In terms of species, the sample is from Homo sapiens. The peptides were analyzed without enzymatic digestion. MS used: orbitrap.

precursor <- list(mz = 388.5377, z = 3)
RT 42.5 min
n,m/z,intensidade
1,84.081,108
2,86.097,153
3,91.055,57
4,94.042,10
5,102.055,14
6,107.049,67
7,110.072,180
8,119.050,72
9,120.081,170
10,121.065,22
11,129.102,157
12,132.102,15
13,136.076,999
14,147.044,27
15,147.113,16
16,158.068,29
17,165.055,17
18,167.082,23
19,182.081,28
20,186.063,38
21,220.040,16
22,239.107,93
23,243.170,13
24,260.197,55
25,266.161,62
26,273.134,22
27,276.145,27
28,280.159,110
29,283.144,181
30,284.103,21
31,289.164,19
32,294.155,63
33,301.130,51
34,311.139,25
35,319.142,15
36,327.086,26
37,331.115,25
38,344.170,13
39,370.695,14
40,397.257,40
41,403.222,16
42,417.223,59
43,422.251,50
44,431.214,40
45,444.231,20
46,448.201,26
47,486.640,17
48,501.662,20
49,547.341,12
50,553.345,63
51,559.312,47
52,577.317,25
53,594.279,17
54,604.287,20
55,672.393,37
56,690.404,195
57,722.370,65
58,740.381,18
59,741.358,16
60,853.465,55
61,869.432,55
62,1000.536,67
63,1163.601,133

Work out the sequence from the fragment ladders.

The precursor ion at m/z 388.5377 carries charge 3+, so its neutral mass is 1162.591 Da.

y-ion series, C-terminus onward, starting at 19.018 (water plus a proton):
y1 132.102: +113.084 = L/I
y2 260.197: +128.095 = K
y3 397.257: +137.060 = H
y? 553.345: +156.088 = possibly R, or G + V
y? 690.404: +137.059 = H
y? 853.465: +163.061 = Y
y? 1000.536: +147.071 = F
The last y ion falls 163.06 short of MH+, which corresponds to Y

What the steps support is YFYH<156.088>HKL; they leave the rest open. Read L as L or I.

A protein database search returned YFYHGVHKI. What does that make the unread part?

GV weighs 156.090, for the gap of 156.088.
Total: 1162.592 Da calculated, 1162.591 Da from the precursor.

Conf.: high, 99%
Assigned peaks:
m/z 132.102: y(1) +I
m/z 260.197: y(2) +K
m/z 397.257: y(3) +H
m/z 553.345: y(5) +GV
m/z 690.404: y(6) +H
m/z 853.465: y(7) +Y
m/z 1000.536: y(8) +F
m/z 311.139: b(2) +YF
m/z 243.170: y(2)-NH3
m/z 283.144: a(2)
m/z 1163.601: precursor
m/z 266.161: int. HK
m/z 273.134: int. YH-CO
m/z 294.155: int. HGV
m/z 301.130: int. YH
m/z 422.251: int. GVHK
m/z 431.214: int. HGVH
m/z 448.201: int. FYH
m/z 84.081: imm K-NH3
m/z 86.097: imm L/I
m/z 110.072: imm H
m/z 120.081: imm F
m/z 136.076: imm Y